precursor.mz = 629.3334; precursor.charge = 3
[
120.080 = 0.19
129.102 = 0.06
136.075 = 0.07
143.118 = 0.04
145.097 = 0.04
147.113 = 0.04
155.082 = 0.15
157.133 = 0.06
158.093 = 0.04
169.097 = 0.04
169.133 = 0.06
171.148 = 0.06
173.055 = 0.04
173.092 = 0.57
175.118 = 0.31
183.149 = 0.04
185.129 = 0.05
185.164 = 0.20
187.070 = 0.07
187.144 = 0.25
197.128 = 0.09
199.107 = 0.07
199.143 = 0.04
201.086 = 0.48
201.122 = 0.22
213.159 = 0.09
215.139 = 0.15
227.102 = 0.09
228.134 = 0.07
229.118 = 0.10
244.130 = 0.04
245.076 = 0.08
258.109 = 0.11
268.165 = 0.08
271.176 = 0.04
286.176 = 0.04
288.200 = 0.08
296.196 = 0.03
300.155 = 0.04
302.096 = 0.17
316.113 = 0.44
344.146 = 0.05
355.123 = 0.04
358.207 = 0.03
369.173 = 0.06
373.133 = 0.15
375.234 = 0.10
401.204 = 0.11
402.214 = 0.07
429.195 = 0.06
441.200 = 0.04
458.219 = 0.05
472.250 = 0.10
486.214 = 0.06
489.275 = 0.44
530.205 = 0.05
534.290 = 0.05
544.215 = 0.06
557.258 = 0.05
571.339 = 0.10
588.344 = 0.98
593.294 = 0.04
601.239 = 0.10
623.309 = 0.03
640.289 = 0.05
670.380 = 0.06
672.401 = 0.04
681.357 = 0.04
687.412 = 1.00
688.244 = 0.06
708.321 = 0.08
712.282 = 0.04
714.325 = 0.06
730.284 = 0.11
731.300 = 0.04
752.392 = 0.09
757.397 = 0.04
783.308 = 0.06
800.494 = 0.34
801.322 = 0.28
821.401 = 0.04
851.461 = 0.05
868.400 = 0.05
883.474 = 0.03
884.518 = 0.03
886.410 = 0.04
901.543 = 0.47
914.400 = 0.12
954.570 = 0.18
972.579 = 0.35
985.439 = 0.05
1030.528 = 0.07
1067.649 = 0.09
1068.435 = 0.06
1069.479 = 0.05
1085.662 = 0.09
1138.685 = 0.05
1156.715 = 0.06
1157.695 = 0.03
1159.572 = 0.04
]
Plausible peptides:
1. AEDIDGEALATLVVNSIR, 99%
PTMs: none; Error: -0.5 ppm; Matched intensity: 78%; Bonds covered: 16 of 17; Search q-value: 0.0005; Precursor neutral mass: 1884.978 Da; Residues whose order the peaks leave open: A1-E2
Explained peaks:
175.118: y1 +R
288.200: y2 +I
375.234: y3 +S
489.275: y4 +N
588.344: y5 +V
687.412: y6 +V
800.494: y7 +L
901.543: y8 +T
972.579: y9 +A
1085.662: y10 +L
201.086: b2 +AE
316.113: b3 +D
429.195: b4 +I
544.215: b5 +D
601.239: b6 +G
730.284: b7 +E
801.322: b8 +A
914.400: b9 +L
985.439: b10 +A
158.093: y1-NH3
271.176: y2-NH3
358.207: y3-NH3
472.250: y4-NH3
670.380: y6-NH3
884.518: y8-NH3
954.570: y9-H2O
1067.649: y10-H2O
1138.685: y11-H2O
712.282: b7-H2O
783.308: b8-H2O
173.092: a2
401.204: a4
886.410: a9
157.133: int. AL-CO
171.148: int. VV-CO
173.055: int. DG
185.129: int. AL
185.164: int. LV-CO
187.070: int. GE
187.144: int. TL-CO
197.128: int. TL-H2O
199.143: int. VV
201.122: int. SI
213.159: int. LV
215.139: int. TL
229.118: int. DI
245.076: int. ED
258.109: int. GEA
268.165: int. LAT-H2O
286.176: int. LAT
302.096: int. DGE
344.146: int. DID
373.133: int. DGEA

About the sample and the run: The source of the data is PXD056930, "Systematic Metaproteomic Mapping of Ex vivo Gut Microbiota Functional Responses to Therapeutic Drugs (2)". Proteins were digested with trypsin. Acquired on Orbitrap Exploris 480 with HCD.